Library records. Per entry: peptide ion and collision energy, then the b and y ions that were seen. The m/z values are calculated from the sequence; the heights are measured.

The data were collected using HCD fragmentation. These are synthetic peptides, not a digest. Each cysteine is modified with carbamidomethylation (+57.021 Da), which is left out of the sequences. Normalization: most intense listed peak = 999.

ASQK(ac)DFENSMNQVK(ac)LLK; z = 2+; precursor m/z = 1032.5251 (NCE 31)
147.113, 320 [y1+] | 260.197, 460 [y2+] | 287.135, 80 [b3+] | 373.281, 440 [y3+] | 457.241, 360 [b4+] | 543.386, 999 [y4+]
572.267, 360 [b5+] | 642.455, 360 [y5+] | 719.336, 80 [b6+] | 770.513, 100 [y6+] | 848.378, 90 [b7+] | 884.556, 400 [y7+]
1015.597, 290 [y8+] | 1102.629, 519 [y9+] | 1216.672, 779 [y10+] | 1345.714, 460 [y11+] | 1492.783, 330 [y12+] | 1607.810, 280 [y13+]

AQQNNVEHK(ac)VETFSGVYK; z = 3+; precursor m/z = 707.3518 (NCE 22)
147.113, 30 [y1+] | 200.103, 400 [b2+] | 328.162, 40 [b3+] | 546.265, 100 [b9++] | 553.298, 30 [y5+] | 595.799, 120 [b10++]
660.321, 120 [b11++] | 668.848, 50 [y11++] | 700.366, 50 [y6+] | 710.844, 50 [b12++] | 733.370, 130 [y12++] | 782.904, 40 [y13++]
801.414, 150 [y7+] | 839.925, 90 [y14++] | 896.947, 320 [y15++] | 930.457, 290 [y8+] | 960.976, 999 [y16++] | 1029.525, 50 [y9+]

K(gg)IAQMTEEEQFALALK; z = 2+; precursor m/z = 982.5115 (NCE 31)
147.113, 300 [y1+] | 260.197, 440 [y2+] | 331.234, 699 [y3+] | 356.229, 859 [b2+] | 427.266, 709 [b3+] | 444.318, 480 [y4+]
515.355, 310 [y5+] | 555.325, 320 [b4+] | 651.803, 90 [b10++] | 662.424, 280 [y6+] | 686.365, 300 [b5+] | 725.338, 140 [b11++]
760.856, 200 [b12++] | 787.413, 130 [b6+] | 790.482, 290 [y7+] | 916.456, 140 [b7+] | 919.525, 310 [y8+] | 1048.567, 340 [y9+]
1177.610, 310 [y10+] | 1278.658, 859 [y11+] | 1409.698, 599 [y12+] | 1520.705, 280 [b12+] | 1537.757, 400 [y13+] | 1608.794, 999 [y14+]
1721.878, 80 [y15+]

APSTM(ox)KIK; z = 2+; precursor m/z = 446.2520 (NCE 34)
147.113, 210 [y1+] | 169.097, 180 [b2+] | 256.129, 30 [b3+] | 260.197, 60 [y2+] | 318.691, 10 [y5++] | 362.207, 50 [y6++]
388.292, 70 [y3+] | 410.733, 999 [y7++] | 504.212, 10 [b5+] | 535.327, 60 [y4+] | 632.307, 30 [b6+] | 636.375, 200 [y5+]
723.407, 689 [y6+] | 745.391, 30 [b7+] | 820.460, 130 [y7+]

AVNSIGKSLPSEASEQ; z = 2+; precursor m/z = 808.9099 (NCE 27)
147.076, 999 [y1+] | 171.113, 150 [b2+] | 276.119, 250 [y2+] | 285.156, 160 [b3+] | 363.151, 310 [y3+] | 372.188, 260 [b4+]
434.188, 180 [y4+] | 484.282, 20 [b10++] | 485.272, 140 [b5+] | 542.293, 40 [b6+] | 563.231, 50 [y5+] | 592.320, 80 [b12++]
627.838, 80 [b13++] | 650.263, 40 [y6+] | 670.388, 60 [b7+] | 671.354, 50 [b14++] | 723.857, 10 [y14++] | 735.875, 20 [b15++]
747.316, 899 [y7+] | 757.420, 140 [b8+] | 860.400, 50 [y8+] | 870.504, 609 [b9+] | 947.432, 20 [y9+] | 967.557, 30 [b10+]
1054.589, 60 [b11+] | 1075.527, 40 [y10+] | 1132.548, 350 [y11+] | 1183.632, 140 [b12+] | 1245.632, 60 [y12+] | 1254.669, 190 [b13+]
1332.664, 60 [y13+] | 1341.701, 120 [b14+] | 1446.707, 40 [y14+] | 1470.743, 170 [b15+]

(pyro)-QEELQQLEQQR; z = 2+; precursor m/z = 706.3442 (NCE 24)
175.119, 180 [y1+] | 241.082, 110 [b2+] | 303.178, 290 [y2+] | 370.124, 599 [b3+] | 401.214, 10 [y6++] | 431.236, 589 [y3+]
465.244, 180 [y7++] | 483.209, 609 [b4+] | 521.786, 220 [y8++] | 560.279, 969 [y4+] | 586.307, 60 [y9++] | 611.267, 400 [b5+]
673.363, 839 [y5+] | 739.326, 490 [b6+] | 801.421, 999 [y6+] | 852.410, 390 [b7+] | 929.480, 490 [y7+] | 981.452, 60 [b8+]
1042.564, 30 [y8+] | 1109.511, 10 [b9+] | 1237.570, 30 [b10+]